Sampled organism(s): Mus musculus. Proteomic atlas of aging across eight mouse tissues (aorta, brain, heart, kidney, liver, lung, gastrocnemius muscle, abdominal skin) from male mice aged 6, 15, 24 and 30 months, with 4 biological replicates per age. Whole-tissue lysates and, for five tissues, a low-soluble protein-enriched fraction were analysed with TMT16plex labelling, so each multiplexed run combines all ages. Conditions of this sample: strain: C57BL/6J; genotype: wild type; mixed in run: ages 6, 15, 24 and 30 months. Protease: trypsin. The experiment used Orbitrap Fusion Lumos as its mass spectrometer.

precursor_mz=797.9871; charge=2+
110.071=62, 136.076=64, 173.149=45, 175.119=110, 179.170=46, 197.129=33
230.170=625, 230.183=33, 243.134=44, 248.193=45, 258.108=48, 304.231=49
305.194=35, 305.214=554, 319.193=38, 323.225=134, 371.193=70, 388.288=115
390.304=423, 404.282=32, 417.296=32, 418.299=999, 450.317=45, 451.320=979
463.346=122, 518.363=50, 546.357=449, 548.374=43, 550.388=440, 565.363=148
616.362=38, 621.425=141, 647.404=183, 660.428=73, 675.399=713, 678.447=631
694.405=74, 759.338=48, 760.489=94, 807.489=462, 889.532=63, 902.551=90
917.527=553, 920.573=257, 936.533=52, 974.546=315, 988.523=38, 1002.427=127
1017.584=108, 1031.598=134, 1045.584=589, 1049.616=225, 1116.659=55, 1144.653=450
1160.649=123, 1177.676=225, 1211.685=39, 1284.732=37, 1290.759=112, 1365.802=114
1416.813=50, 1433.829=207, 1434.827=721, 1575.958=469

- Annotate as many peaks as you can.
  451.320 → y1 +K(+304.21)
550.388 → y2 +V
621.425 → y3 +A
678.447 → y4 +G
807.489 → y5 +E
920.573 → y6 +L
1049.616 → y7 +E
1177.676 → y8 +Q
418.299 → b1 +(+304.21)-L
546.357 → b2 +Q
675.399 → b3 +E
917.527 → b5 +LE
974.546 → b6 +G
1045.584 → b7 +A
1144.653 → b8 +V
1031.598 → y7-H2O
1160.649 → y8-NH3
390.304 → a1
518.363 → a2
647.404 → a3
889.532 → a5
1017.584 → a7
1116.659 → a8
243.134 → internal EL
258.108 → internal QE
371.193 → internal QEL
305.214 → tag ion

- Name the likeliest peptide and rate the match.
  (+304.21)-LQELEGAVK(+304.21)
Confidence: 99%

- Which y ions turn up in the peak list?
  y1, y2, y3, y4, y5, y6, y7 and y8.

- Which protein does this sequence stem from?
  Myosin-10 (Myh10, Q61879), residues 1801 to 1809.

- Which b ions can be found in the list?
  b1, b2, b3, b5, b6, b7 and b8.